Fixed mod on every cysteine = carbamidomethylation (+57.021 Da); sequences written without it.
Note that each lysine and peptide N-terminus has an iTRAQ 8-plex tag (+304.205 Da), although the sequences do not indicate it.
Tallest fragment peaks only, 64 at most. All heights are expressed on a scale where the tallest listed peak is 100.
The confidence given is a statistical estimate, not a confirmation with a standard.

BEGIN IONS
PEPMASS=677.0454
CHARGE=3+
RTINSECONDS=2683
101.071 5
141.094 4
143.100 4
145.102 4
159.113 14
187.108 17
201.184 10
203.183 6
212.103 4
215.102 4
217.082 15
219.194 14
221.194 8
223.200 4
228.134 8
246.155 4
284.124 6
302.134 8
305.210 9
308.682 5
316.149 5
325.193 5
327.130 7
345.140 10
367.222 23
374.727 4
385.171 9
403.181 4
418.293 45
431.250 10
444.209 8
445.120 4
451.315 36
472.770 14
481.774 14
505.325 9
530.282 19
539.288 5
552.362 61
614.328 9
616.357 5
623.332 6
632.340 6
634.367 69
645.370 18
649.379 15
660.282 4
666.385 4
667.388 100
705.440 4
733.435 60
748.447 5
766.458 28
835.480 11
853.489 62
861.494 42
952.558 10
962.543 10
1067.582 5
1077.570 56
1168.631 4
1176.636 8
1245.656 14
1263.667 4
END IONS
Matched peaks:
451.315,y1 +K
552.362,y2 +T
667.388,y3 +D
766.458,y4 +V
853.489,y5 +S
952.558,y6 +V
1067.582,y7 +D
1168.631,y8 +T
418.293,b1 +I
505.325,b2 +S
634.367,b3 +E
733.435,b4 +V
861.494,b5 +Q
962.543,b6 +T
1077.570,b7 +D
1176.636,b8 +V
1263.667,b9 +S
649.379,y3-H2O
325.193,y3-H2O++
748.447,y4-H2O
374.727,y4-H2O++
835.480,y5-H2O
616.357,b3-H2O
1245.656,b9-H2O
705.440,a4
159.113,int(VS-CO)
187.108,int(VS)
215.102,int(DV)
217.082,int(SE)
228.134,int(VQ)
284.124,int(DVS-H2O)
302.134,int(DVS)
316.149,int(SEV)
327.130,int(QTD-H2O)
345.140,int(QTD)
403.181,int(TDVS)
444.209,int(SEVQ)
101.071,imm(Q)
305.210,whole tag
Peptide: ISEVQTDVSVDTK (prob. 99%)
Modifications: only the fixed ones; Mass error: -2.8 ppm; Matched intensity: 79%; Bonds covered: 12 of 12; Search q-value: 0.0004; Neutral mass: 2028.114 Da; Residues whose order the peaks leave open: none

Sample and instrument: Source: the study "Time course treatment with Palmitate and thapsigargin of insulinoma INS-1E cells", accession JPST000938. The sample comes from Rattus rattus. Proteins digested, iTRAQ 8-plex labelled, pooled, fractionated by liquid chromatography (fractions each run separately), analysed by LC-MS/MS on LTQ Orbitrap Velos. Sample details: material: INS-1E insulinoma cells; strain: INS-1E. The sample was digested using trypsin. Mass spectrometer LTQ Orbitrap Velos, fragmentation HCD.